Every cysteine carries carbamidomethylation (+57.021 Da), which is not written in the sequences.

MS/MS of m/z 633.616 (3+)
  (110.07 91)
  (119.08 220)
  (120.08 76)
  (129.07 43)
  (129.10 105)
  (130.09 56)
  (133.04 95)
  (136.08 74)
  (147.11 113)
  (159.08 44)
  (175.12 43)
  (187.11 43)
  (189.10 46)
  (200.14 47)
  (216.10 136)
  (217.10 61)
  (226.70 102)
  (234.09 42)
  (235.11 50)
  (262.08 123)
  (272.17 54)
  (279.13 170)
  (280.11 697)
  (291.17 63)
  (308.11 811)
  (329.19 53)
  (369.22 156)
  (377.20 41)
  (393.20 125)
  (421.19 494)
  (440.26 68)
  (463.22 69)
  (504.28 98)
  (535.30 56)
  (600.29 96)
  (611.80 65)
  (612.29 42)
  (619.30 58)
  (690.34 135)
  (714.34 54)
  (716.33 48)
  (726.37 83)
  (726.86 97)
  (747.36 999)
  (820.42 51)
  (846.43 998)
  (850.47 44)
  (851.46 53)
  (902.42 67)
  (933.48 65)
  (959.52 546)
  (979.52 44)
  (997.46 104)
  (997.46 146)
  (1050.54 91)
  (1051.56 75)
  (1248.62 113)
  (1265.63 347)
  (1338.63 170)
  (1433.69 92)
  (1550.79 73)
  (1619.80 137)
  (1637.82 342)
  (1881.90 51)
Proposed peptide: GEPGVGFEEPGENCAPPR [0.90]
PTMs: only the fixed ones
Chemical formula: C80H119N23O29S
Explained intensity: 8%
Bonds covered: 7 of 17
Organism: Homo sapiens
Precursor neutral mass: 1897.826 Da
Assignments: 175.12 = y1; 272.17 = y2; 369.22 = y3; 440.26 = y4; 600.29 = y5; 714.34 = y6; 997.46 = y9; 159.08 = a2; 120.08 = F immonium; 133.04 = C(cam) immonium

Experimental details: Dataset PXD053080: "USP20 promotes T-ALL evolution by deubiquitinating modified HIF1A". In terms of species, the sample is from Homo sapiens. The protease here was trypsin. Recorded on Orbitrap Exploris 480. Where isotope peaks gave a fragment's charge, it was converted to its singly charged m/z.